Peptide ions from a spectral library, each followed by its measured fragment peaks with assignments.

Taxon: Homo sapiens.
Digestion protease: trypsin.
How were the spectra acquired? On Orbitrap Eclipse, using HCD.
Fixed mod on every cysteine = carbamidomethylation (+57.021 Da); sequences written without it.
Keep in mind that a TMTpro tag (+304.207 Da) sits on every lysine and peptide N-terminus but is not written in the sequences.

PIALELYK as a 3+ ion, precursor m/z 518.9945
- 120.080 / 6
- 136.075 / 22 <imm Y>
- 166.102 / 8
- 169.105 / 12
- 181.609 / 18
- 181.615 / 4
- 187.639 / 5
- 215.138 / 8 <internal LE-CO>
- 230.169 / 8
- 240.678 / 5
- 243.133 / 9 <internal LE>
- 249.158 / 6
- 249.181 / 5
- 249.683 / 21
- 251.686 / 22
- 286.228 / 7
- 290.235 / 9
- 293.697 / 6
- 305.213 / 16 <whole tag>
- 307.694 / 6 <y2++>
- 309.252 / 17
- 315.230 / 32
- 317.266 / 10
- 319.237 / 18
- 321.208 / 11
- 350.238 / 5
- 388.286 / 4
- 404.281 / 4
- 404.773 / 7
- 406.260 / 9
- 413.277 / 24
- 413.778 / 74
- 415.281 / 22
- 415.782 / 47
- 418.297 / 12
- 450.315 / 5
- 451.318 / 88 <y1>
- 487.354 / 7 <a2>
- 504.333 / 6
- 506.349 / 4
- 508.339 / 5
- 512.318 / 4
- 515.349 / 34 <b2>
- 533.323 / 8
- 558.391 / 6 <a3>
- 580.360 / 4
- 582.358 / 14
- 585.383 / 5
- 586.386 / 100 <b3>
- 614.381 / 71 <y2>
- 647.365 / 27
- 671.475 / 4 <a4>
- 676.474 / 4
- 695.442 / 11
- 699.469 / 37 <b4>
- 727.465 / 13 <y3>
- 732.454 / 5
- 760.449 / 19
- 800.518 / 4 <a5>
- 826.547 / 4
- 828.511 / 55 <b5>
- 856.506 / 7 <y4>
- 859.517 / 4
- 941.593 / 5 <b6>
Match confidence: 99%

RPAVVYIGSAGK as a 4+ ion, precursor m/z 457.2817
- 110.071 / 10
- 120.080 / 12
- 136.075 / 25 <imm Y>
- 170.092 / 7
- 175.118 / 4
- 181.613 / 5
- 194.647 / 7
- 203.102 / 5
- 221.639 / 5
- 226.163 / 12 <y1++>
- 230.169 / 7
- 231.096 / 5
- 254.673 / 5 <y2++>
- 295.173 / 16
- 305.213 / 24 <whole tag>
- 330.710 / 7
- 344.707 / 19
- 350.742 / 8
- 364.739 / 10 <b4++>
- 380.225 / 26
- 388.286 / 5
- 400.275 / 14
- 400.777 / 18
- 414.273 / 38 <b5++>
- 434.255 / 9
- 442.271 / 19
- 444.289 / 4
- 451.318 / 53 <y1>
- 452.281 / 5
- 471.278 / 4
- 481.807 / 29
- 482.308 / 36
- 495.804 / 67 <b6++>
- 496.306 / 100
- 508.339 / 86 <y2>
- 538.349 / 6
- 538.850 / 11
- 547.338 / 7
- 548.341 / 8
- 552.346 / 10 <b7++>
- 552.848 / 25
- 572.349 / 4 <b8-NH3++>
- 573.352 / 5
- 579.376 / 10 <y3>
- 580.339 / 6
- 580.857 / 19 <b8++>
- 581.358 / 45
- 589.339 / 6
- 610.374 / 4
- 610.876 / 9
- 615.367 / 11 <b9-H2O++>
- 615.868 / 32
- 624.372 / 4 <b9++>
- 624.873 / 11
- 647.365 / 7
- 686.435 / 4
- 688.406 / 4 <b11++>
- 759.434 / 4
- 801.438 / 5
- 827.538 / 8 <b5>
- 828.541 / 9
- 963.608 / 5
- 990.599 / 7 <b6>
- 991.602 / 12
Match confidence: 99%